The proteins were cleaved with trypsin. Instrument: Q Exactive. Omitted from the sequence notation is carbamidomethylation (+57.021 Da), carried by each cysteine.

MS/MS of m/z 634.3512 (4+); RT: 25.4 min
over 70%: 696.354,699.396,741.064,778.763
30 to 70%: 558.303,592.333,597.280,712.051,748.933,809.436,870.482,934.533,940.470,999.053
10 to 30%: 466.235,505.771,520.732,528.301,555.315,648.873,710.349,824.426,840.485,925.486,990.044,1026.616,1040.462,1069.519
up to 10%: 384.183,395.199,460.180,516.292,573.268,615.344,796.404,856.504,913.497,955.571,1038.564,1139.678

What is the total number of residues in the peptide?
It contains 22 residues.

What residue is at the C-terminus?
Arginine [R].

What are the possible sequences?
1. SLLSHEKGWVTLQLIRDPTNAR	0.99

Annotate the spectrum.
y9(2+): 528.301
y5: 558.303
y10(2+): 592.333
y11(2+): 648.873
y12(2+): 699.396
y18(3+): 712.051
y19(3+): 741.064
y13(2+): 748.933
y20(3+): 778.763
y15(2+): 870.482
y8-17: 925.486
y16(2+): 934.533
y17-18(2+): 990.044
y17(2+): 999.053
y9-17: 1038.564